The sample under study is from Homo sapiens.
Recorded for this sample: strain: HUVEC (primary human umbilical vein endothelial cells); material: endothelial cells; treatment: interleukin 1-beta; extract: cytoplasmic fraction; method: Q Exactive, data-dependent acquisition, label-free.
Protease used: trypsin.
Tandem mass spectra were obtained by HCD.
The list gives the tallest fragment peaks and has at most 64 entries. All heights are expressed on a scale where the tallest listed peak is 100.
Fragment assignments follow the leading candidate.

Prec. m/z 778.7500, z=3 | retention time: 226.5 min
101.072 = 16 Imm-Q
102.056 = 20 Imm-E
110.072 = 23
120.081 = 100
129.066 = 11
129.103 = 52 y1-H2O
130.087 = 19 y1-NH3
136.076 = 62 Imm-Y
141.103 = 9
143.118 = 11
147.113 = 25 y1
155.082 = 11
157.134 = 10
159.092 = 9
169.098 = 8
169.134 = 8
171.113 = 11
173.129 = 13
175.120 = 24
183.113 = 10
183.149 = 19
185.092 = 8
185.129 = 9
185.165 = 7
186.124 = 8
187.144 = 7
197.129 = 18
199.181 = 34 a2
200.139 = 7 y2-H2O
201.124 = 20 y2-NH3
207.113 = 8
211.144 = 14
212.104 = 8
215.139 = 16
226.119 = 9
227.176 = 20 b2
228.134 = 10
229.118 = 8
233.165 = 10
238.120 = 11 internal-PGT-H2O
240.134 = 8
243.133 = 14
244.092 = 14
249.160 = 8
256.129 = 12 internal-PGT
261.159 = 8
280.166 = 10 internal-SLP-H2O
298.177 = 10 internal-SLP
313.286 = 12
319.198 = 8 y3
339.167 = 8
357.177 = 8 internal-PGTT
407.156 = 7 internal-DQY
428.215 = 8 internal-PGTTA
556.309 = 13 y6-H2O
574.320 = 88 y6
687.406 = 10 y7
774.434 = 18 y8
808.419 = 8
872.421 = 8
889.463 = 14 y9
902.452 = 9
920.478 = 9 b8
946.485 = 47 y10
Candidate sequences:
- ILTSVDQYLELIGN[Deamidated]SLPGTTAK, 90%
Mods: deamidation on N14 | Elemental formula: C104H172N24O36 | Error: -3.6 ppm | Intensity explained: 52% | Backbone bonds with an ion: 9 of 21 | Protein: Protein Niban 2 (NIBAN2, Q96TA1) | Protein's organism: Homo sapiens